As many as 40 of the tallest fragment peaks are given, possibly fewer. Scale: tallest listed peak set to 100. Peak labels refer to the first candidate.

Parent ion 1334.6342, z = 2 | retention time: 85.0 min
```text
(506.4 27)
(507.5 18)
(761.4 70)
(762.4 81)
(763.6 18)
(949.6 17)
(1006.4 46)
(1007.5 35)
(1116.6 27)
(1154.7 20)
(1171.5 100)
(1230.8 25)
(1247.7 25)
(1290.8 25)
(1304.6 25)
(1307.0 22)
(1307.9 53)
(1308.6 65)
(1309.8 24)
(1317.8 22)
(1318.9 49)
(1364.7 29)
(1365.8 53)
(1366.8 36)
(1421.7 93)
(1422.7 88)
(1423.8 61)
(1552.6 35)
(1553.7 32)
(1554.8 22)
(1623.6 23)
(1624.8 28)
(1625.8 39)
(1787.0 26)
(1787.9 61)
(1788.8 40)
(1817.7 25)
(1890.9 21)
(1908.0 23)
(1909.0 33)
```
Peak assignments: y4 506.4, y7 761.4, y9 949.6, y10 1006.4, y10 M+1 1007.5, b11 1116.6, y24++ 1171.5, b12 1247.7, y13-NH3 1290.8, b13 1304.6, y13 1307.9, y14 1364.7, y15 1421.7, y15 M+1 1422.7, y16 1552.6, y16 M+1 1553.7, y17 1623.6, y18 1787.0, b20 1908.0, b20 M+1 1909.0
Assignment: VPMPAGTEVYAMGGPGFGSTPGTPSFR (very likely, 90%)
Mods: none; Precursor mass error: +2.9 ppm; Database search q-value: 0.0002; Species: Myxococcus xanthus; Measured neutral mass: 2667.254 Da

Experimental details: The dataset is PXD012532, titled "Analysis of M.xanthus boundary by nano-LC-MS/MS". Taxon: Myxococcus xanthus DK 1622. The sample was digested using trypsin. The mass spectrometer used was LTQ Orbitrap Velos, with CID as the fragmentation method. Fragment masses are of low resolution, good to about 0.5 m/z.